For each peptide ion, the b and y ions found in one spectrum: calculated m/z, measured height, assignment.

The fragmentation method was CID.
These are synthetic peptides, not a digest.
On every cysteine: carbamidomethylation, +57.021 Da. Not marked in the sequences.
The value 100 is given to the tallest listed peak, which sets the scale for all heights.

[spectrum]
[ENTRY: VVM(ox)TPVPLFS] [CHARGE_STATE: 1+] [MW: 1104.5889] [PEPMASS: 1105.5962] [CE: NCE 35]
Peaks
    346.180  3.0 (b3)
    447.227  11.0 (b4)
    463.255  32.0 (y4)
    544.280  8.0 (b5)
    562.324  1.0 (y5)
    643.348  71.0 (b6)
    659.376  51.0 (y6)
    740.401  2.0 (b7)
    760.424  16.0 (y7)
    853.485  47.0 (b8)
    907.459  14.0 (y8)
    1000.554  100.0 (b9)

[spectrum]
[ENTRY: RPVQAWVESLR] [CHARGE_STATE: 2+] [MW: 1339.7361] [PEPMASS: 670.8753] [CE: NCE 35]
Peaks
    369.706  4.0 (b6^2)
    375.235  64.0 (y3)
    419.240  4.0 (b7^2)
    481.288  8.0 (b4)
    483.761  4.0 (b8^2)
    504.278  8.0 (y4)
    552.325  8.0 (b5)
    592.825  12.0 (y10^2)
    603.346  8.0 (y5)
    738.405  24.0 (b6)
    789.425  16.0 (y6)
    837.473  28.0 (b7)
    860.462  16.0 (y7)
    966.516  100.0 (b8)
    988.521  20.0 (y8)
    1053.548  20.0 (b9)
    1087.589  12.0 (y9)
    1166.632  40.0 (b10)
    1184.642  88.0 (y10)

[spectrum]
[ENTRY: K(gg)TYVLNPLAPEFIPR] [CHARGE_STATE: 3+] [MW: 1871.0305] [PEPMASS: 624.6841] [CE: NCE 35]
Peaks
    272.172  5.0 (y2)
    379.713  69.0 (y6^2)
    385.256  4.0 (y3)
    415.232  12.0 (y7^2)
    417.229  2.0 (b6^2)
    465.756  16.0 (b7^2)
    520.300  24.0 (y9^2)
    522.298  23.0 (b8^2)
    532.324  12.0 (y4)
    557.816  77.0 (b9^2)
    577.322  5.0 (y10^2)
    606.325  9.0 (b4)
    661.367  5.0 (y5)
    670.864  2.0 (b11^2)
    719.409  6.0 (b5)
    744.398  5.0 (b12^2)
    758.420  100.0 (y6)
    800.940  10.0 (b13^2)
    829.457  26.0 (y7)
    833.452  17.0 (b6)
    1039.594  2.0 (y9)
    1043.588  4.0 (b8)
    1114.625  20.0 (b9)

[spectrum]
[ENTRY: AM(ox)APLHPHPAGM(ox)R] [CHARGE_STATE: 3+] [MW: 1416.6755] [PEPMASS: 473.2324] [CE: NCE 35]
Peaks
    219.080  10.0 (b2)
    274.136  6.0 (y5^2)
    290.117  7.0 (b3)
    391.192  7.0 (y7^2)
    436.216  5.0 (b8^2)
    450.213  13.0 (y4)
    459.722  6.0 (y8^2)
    516.264  2.0 (y9^2)
    547.266  8.0 (y5)
    564.790  35.0 (y10^2)
    600.309  100.0 (y11^2)
    637.313  5.0 (b6)
    673.826  1.0 (y12^2)
    781.377  3.0 (y7)
    871.424  2.0 (b8)

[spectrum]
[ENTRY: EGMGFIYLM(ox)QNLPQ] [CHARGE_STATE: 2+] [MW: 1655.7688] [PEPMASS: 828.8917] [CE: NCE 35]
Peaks
    244.129  19.0 (y2)
    357.213  5.0 (y3)
    471.256  1.0 (y4)
    522.202  3.0 (b5)
    599.315  7.0 (y5)
    635.286  18.0 (b6)
    746.350  19.0 (y6)
    798.349  17.0 (b7)
    859.434  15.0 (y7)
    911.433  15.0 (b8)
    1022.498  29.0 (y8)
    1058.469  10.0 (b9)
    1135.582  6.0 (y9)
    1186.527  4.0 (b10)
    1282.650  3.0 (y10)
    1300.570  6.0 (b11)
    1339.672  2.0 (y11)
    1413.654  100.0 (b12)

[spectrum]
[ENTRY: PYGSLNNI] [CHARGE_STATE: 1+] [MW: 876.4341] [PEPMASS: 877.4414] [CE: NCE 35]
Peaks
    261.123  1.0 (b2)
    318.145  9.0 (b3)
    360.188  5.0 (y3)
    405.177  10.0 (b4)
    473.272  5.0 (y4)
    518.261  17.0 (b5)
    560.304  3.0 (y5)
    617.325  9.0 (y6)
    632.304  32.0 (b6)
    746.347  100.0 (b7)
    780.389  10.0 (y7)

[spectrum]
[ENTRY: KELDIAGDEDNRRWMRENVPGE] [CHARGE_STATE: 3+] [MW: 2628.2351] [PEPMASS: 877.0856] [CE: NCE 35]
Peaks
    258.145  2.0 (b2)
    302.135  14.0 (y3)
    335.692  1.0 (b6^2)
    371.229  5.0 (b3)
    401.203  2.0 (y4)
    486.256  24.0 (b4)
    515.246  4.0 (y5)
    543.751  1.0 (b10^2)
    599.340  10.0 (b5)
    600.773  4.0 (b11^2)
    637.309  11.0 (y10^2)
    670.377  8.0 (b6)
    678.823  2.0 (b12^2)
    715.359  77.0 (y11^2)
    727.398  5.0 (b7)
    756.874  11.0 (b13^2)
    772.381  100.0 (y12^2)
    800.390  5.0 (y7)
    829.894  16.0 (y13^2)
    842.425  52.0 (b8)
    849.913  4.0 (b14^2)
    894.416  48.0 (y14^2)
    915.434  3.0 (b15^2)
    931.430  5.0 (y8)
    951.929  7.0 (y15^2)
    971.468  23.0 (b9)
    980.440  15.0 (y16^2)
    993.484  7.0 (b16^2)
    1015.958  24.0 (y17^2)
    1058.005  4.0 (b17^2)
    1072.500  65.0 (y18^2)
    1086.495  29.0 (b10)
    1115.027  3.0 (b18^2)
    1117.510  12.0 (y9)
    1130.014  18.0 (y19^2)
    1164.561  13.0 (b19^2)
    1186.556  27.0 (y20^2)
    1200.538  1.0 (b11)
    1213.088  5.0 (b20^2)
    1251.077  16.0 (y21^2)
    1273.611  3.0 (y10)
    1356.639  2.0 (b12)

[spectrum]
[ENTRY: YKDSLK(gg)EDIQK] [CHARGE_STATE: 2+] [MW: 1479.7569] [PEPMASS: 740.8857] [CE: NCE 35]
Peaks
    275.171  13.0 (y2)
    292.166  20.0 (b2)
    388.255  34.0 (y3)
    407.193  25.0 (b3)
    489.748  1.0 (b7^2)
    494.225  6.0 (b4)
    503.282  31.0 (y4)
    547.262  2.0 (b8^2)
    595.307  4.0 (y9^2)
    603.804  9.0 (b9^2)
    607.309  22.0 (b5)
    632.325  45.0 (y5)
    659.354  38.0 (y10^2)
    667.833  19.0 (b10^2)
    849.446  36.0 (b6)
    874.463  58.0 (y6)
    978.489  22.0 (b7)
    987.547  18.0 (y7)
    1074.579  53.0 (y8)
    1093.516  56.0 (b8)
    1189.606  100.0 (y9)
    1206.600  39.0 (b9)
    1317.701  4.0 (y10)
    1334.659  29.0 (b10)

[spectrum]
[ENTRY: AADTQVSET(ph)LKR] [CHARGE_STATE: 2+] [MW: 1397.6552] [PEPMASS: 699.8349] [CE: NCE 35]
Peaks
    258.108  12.0 (b3)
    303.214  21.0 (y2)
    359.156  23.0 (b4)
    407.197  2.0 (y6^2)
    416.298  39.0 (y3)
    456.731  2.0 (y7^2)
    487.215  29.0 (b5)
    520.760  8.0 (y8^2)
    571.284  91.0 (y9^2)
    586.283  80.0 (b6)
    597.312  29.0 (y4)
    612.779  4.0 (b11^2)
    628.798  77.0 (y10^2)
    664.316  29.0 (y11^2)
    673.315  24.0 (b7)
    726.355  7.0 (y5)
    802.358  10.0 (b8)
    813.387  100.0 (y6)
    912.455  54.0 (y7)
    983.372  3.0 (b9)
    1040.514  2.0 (y8)
    1096.456  6.0 (b10)
    1141.561  3.0 (y9)
    1224.551  11.0 (b11)

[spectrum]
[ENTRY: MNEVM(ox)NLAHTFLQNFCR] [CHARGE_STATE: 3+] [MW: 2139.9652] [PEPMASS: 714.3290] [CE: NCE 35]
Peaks
    246.091  10.0 (b2)
    298.634  1.0 (y4^2)
    335.150  5.0 (y2)
    362.663  4.0 (y5^2)
    375.133  15.0 (b3)
    419.205  5.0 (y6^2)
    474.202  9.0 (b4)
    482.218  9.0 (y3)
    492.740  9.0 (y7^2)
    528.734  3.0 (b9^2)
    543.263  7.0 (y8^2)
    579.258  29.0 (b10^2)
    596.261  23.0 (y4)
    611.793  7.0 (y9^2)
    621.237  5.0 (b5)
    647.311  23.0 (y10^2)
    652.792  28.0 (b11^2)
    703.854  9.0 (y11^2)
    724.320  25.0 (y5)
    735.280  4.0 (b6)
    760.875  23.0 (y12^2)
    773.363  12.0 (b13^2)
    830.385  8.0 (b14^2)
    834.393  86.0 (y13^2)
    837.404  29.0 (y6)
    848.364  7.0 (b7)
    883.927  82.0 (y14^2)
    903.919  4.0 (b15^2)
    919.401  3.0 (b8)
    948.448  100.0 (y15^2)
    983.934  7.0 (b16^2)
    984.472  13.0 (y7)
    1005.470  54.0 (y16^2)
    1056.460  4.0 (b9)
    1085.520  7.0 (y8)
    1157.508  5.0 (b10)
    1222.579  3.0 (y9)
    1304.576  2.0 (b11)